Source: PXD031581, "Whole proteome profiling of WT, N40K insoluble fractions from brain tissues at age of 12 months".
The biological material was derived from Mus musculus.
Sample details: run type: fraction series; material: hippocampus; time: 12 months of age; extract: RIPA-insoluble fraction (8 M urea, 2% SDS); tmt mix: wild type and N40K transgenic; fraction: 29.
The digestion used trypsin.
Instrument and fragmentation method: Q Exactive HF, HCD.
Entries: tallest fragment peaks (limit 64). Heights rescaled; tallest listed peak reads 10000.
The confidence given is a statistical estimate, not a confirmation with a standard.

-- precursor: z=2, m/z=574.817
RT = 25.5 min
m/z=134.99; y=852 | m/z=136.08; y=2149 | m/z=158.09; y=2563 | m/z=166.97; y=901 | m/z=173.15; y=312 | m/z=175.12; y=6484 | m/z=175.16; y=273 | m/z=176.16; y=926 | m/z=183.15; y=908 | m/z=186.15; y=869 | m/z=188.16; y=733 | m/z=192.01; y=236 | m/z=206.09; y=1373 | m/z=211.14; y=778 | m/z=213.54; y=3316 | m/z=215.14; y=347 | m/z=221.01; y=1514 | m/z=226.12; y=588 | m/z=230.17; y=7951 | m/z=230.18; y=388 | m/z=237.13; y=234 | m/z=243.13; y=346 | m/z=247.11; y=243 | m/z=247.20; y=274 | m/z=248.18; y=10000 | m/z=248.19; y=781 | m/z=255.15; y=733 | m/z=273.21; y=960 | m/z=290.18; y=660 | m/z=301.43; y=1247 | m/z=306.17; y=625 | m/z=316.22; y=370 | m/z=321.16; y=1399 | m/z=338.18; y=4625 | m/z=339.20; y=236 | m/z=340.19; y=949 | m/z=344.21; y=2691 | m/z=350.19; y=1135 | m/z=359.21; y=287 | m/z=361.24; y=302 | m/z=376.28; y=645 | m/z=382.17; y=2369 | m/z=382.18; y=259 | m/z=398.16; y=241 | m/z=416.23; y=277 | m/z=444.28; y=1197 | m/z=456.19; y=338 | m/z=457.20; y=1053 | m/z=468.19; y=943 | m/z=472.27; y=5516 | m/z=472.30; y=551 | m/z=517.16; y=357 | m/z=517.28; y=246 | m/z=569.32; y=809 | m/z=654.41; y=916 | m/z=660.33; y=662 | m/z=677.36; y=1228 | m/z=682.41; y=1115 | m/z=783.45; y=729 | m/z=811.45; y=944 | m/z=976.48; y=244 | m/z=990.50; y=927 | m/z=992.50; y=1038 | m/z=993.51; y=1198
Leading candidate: [+229.1629]-NQPLEYR
Est. probability: 99%
Modified residues: a TMT 6/10/11-plex tag on the N-terminus
Calculated monoisotopic mass: 1147.6189 Da
Bonds covered: 6 of 6
Peak annotations: 136.08 [imm. Y], 158.09 [y1-NH3], 175.12 [y1], 230.17 [intact tag], 316.22 [a1], 321.16 [y2-NH3], 338.18 [y2], 339.20 [internal-QPL], 340.19 [internal-PLE], 344.21 [b1], 444.28 [a2], 472.27 [b2], 569.32 [b3], 654.41 [a4], 660.33 [y5-NH3], 677.36 [y5], 682.41 [b4], 783.45 [a5], 811.45 [b5]